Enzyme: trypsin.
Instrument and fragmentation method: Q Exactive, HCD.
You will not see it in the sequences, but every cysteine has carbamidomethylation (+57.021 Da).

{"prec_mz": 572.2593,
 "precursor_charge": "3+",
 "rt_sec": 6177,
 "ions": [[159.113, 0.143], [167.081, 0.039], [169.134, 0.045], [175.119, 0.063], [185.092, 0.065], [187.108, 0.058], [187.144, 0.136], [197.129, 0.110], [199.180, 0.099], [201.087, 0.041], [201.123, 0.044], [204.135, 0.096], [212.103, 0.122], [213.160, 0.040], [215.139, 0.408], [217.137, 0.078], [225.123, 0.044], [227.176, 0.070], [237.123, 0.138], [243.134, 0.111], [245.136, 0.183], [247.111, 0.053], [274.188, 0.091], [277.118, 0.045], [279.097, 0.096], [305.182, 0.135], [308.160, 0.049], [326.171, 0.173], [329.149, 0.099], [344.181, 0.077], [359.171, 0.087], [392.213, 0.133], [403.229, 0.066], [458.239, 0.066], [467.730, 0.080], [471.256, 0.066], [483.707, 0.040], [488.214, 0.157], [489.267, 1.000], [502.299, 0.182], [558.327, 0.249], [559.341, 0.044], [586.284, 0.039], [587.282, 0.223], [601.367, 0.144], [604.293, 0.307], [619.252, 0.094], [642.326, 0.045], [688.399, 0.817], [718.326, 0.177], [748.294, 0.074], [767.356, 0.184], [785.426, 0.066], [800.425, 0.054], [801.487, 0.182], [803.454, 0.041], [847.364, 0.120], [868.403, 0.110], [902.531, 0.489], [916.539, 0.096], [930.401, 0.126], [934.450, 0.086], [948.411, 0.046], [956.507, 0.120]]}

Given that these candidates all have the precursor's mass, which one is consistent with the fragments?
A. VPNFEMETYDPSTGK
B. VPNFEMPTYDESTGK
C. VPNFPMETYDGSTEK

A (VPNFEMETYDPSTGK). Tally of matched b and y ions: 14 for A, 7 for B and 2 for C.

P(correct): 99%
Peak identities: a2 = 169.134 | y2-NH3 = 187.108 | b2 = 197.129 | y2 = 204.135 | y5^2+ = 245.136 | y3 = 305.182 | int(PNF) = 359.171 | y4 = 392.213 | b4 = 458.239 | y5-H2O = 471.256 | int(PNFE) = 488.214 | y5 = 489.267 | y6-H2O = 586.284 | b5 = 587.282 | y6 = 604.293 | int(PNFEM) = 619.252 | b6 = 718.326 | int(PNFEME) = 748.294 | y7 = 767.356 | b7 = 847.364 | y8 = 868.403 | b8-H2O = 930.401 | b8 = 948.411
Looks chimeric with: EITISVVEVR, charge 2, m/z 572.83; its peaks: y1 = 175.119 | b2 = 243.134 | y2 = 274.188 | b3 = 344.181 | y3 = 403.229 | y4 = 502.299 | y5 = 601.367 | y6 = 688.399 | y7 = 801.487 | y8 = 902.531